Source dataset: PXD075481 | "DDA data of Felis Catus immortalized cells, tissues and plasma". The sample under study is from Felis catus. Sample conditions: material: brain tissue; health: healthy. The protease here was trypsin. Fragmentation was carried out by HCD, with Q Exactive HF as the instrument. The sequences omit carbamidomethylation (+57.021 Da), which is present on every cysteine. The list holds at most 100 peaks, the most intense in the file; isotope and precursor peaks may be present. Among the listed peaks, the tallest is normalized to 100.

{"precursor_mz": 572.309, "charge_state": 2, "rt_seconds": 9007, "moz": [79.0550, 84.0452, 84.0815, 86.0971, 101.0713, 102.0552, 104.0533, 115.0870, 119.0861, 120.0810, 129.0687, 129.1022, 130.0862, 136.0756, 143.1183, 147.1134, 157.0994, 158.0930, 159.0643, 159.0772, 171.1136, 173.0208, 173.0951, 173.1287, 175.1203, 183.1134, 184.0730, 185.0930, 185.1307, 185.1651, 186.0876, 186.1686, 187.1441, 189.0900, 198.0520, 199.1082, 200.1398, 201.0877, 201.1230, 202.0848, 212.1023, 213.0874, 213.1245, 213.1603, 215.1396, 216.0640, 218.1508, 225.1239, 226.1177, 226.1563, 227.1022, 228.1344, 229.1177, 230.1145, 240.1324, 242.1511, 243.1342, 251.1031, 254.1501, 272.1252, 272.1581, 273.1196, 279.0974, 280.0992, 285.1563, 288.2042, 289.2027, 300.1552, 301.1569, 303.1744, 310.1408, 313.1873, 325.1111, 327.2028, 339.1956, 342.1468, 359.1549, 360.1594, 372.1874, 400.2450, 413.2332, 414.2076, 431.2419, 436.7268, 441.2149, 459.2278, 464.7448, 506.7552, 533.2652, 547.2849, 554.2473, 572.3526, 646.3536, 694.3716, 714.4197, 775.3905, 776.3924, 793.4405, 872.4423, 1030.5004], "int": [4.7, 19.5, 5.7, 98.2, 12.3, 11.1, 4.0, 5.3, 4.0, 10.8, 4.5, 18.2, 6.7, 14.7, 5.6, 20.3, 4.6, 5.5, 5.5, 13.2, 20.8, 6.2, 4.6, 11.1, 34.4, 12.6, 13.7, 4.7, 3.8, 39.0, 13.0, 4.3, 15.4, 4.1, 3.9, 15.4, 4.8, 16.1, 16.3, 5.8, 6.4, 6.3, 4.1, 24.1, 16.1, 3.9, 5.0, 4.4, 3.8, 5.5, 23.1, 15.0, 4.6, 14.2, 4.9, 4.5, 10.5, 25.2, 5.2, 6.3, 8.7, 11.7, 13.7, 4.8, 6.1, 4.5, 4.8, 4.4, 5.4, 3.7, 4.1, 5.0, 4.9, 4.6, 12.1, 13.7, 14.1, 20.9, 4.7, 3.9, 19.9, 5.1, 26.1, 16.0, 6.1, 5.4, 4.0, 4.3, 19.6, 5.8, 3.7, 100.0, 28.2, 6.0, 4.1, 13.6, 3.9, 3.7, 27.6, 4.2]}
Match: LGTPELSAAER
Confidence: 99%
Matched intensity: 31%
Bond coverage: 7 of 10
From protein: Acetyl-CoA carboxylase 1 (ACACA, A0ABI8ACI9)
Protein positions: 2190-2200
Taxon: Felis catus
Neutral mass: 1142.603 Da
Assigned peaks: [(175.1203, "y1"), (533.2652, "y5"), (646.3536, "y6"), (775.3905, "y7"), (872.4423, "y8"), (436.7268, "y8++"), (1030.5004, "y10"), (171.1136, "b2"), (272.1581, "b3"), (158.0930, "y1-NH3"), (506.7552, "y10-H2O++"), (254.1501, "b3-H2O"), (143.1183, "a2"), (212.1023, "internal-SAA-H2O"), (230.1145, "internal-SAA"), (272.1252, "internal-AAE"), (359.1549, "internal-SAAE"), (84.0452, "imm. E-H2O"), (86.0971, "imm. L/I"), (102.0552, "imm. E"), (776.3924, "y7 13C")]